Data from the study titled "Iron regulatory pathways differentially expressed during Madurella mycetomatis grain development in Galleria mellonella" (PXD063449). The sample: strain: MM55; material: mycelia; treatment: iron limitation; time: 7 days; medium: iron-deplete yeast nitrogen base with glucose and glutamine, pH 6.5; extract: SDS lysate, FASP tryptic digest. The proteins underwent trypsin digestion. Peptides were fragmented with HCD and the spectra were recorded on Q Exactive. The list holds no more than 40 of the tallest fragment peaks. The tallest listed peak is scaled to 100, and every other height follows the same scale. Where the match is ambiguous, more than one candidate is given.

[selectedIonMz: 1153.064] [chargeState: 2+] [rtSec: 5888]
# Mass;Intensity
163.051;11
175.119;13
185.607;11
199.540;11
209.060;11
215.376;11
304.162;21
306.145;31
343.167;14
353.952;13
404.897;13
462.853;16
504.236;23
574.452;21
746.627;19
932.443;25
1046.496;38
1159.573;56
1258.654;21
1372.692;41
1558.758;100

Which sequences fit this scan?
AAYVDNIWNVINWEIAEER
Probability: 0.99

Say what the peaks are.
1558.758 is y12, 1159.573 is y9, 1372.692 is y11, 1046.496 is y8, 306.145 is b3, 932.443 is y7, 504.236 is y4, 304.162 is y2, 1258.654 is y10, 175.119 is y1

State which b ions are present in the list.
b3.

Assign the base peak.
The peak at m/z 1558.758 is the ion y12, which here means the last 12 residues (WNVINWEIAEER), charge 1+.